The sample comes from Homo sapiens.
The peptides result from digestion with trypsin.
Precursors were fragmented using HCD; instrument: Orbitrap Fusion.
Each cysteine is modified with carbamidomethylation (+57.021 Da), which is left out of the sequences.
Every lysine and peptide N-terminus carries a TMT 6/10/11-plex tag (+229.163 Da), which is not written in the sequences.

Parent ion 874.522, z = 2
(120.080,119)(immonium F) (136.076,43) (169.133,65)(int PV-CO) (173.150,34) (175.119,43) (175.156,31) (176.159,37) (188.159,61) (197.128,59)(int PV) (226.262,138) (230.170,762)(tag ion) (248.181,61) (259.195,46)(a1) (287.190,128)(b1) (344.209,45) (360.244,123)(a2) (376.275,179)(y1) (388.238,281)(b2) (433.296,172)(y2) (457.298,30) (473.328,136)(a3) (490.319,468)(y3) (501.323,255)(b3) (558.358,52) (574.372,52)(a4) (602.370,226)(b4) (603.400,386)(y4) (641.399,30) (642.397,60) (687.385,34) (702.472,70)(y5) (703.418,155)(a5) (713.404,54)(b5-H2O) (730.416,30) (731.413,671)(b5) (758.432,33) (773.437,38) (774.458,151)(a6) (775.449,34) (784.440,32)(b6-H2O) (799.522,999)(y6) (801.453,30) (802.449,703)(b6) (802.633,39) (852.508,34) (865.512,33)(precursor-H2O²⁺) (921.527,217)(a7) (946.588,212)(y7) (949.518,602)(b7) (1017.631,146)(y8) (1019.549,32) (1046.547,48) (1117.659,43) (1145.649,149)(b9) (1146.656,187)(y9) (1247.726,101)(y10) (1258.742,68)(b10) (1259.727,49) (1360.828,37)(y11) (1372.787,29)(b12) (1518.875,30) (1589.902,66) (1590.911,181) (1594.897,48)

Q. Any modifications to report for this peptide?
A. No reportable modification.

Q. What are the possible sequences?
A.
* GTLTEAFPVLGGK, 0.99